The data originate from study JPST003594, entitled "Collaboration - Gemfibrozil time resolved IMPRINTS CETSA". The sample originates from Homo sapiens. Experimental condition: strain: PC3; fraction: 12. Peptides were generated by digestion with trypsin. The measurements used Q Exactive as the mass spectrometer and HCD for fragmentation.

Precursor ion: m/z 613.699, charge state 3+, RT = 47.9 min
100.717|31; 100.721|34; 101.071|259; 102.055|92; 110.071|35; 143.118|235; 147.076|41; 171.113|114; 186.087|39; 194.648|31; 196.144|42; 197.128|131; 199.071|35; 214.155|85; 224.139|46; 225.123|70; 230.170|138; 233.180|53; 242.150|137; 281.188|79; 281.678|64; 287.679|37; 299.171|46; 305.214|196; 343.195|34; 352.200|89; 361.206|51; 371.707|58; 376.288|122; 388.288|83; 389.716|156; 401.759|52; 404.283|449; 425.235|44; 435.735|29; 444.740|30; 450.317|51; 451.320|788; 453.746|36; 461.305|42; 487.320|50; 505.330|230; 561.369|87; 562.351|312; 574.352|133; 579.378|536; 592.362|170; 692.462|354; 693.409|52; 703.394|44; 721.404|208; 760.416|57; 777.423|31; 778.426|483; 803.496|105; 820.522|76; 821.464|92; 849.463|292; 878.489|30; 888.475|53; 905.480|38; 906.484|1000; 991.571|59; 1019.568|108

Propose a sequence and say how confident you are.
(+304.21)-VTSEGAGLQLQK(+304.21), confident

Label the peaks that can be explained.
- 101.07: imm. Q
- 102.06: imm. E
- 143.12: internal GL-CO
- 171.11: internal GL
- 186.09: internal GAG
- 214.16: internal LQ-CO
- 242.15: internal LQ
- 281.68: y2-NH3++
- 299.17: internal GLQ
- 305.21: intact tag
- 376.29: a1+
- 404.28: b1+
- 451.32: y1+
- 487.32: b2-H2O+
- 505.33: b2+
- 561.37: y2-H2O+
- 562.35: y2-NH3+
- 574.35: b3-H2O+
- 579.38: y2+
- 592.36: b3+
- 692.46: y3+
- 693.41: a4+
- 703.39: b4-H2O+
- 721.40: b4+
- 760.42: b5-H2O+
- 778.43: b5+
- 803.50: y4-NH3+
- 820.52: y4+
- 821.46: a6+
- 849.46: b6+
- 878.49: a7+
- 888.48: b7-H2O+
- 906.48: b7+
- 991.57: a8+
- 1019.57: b8+

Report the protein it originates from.
Lysosomal alpha-glucosidase (GAA, P10253), residues 892 to 903.

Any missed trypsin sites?
The peptide contains none.

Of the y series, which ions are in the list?
y1, y2, y3 and y4.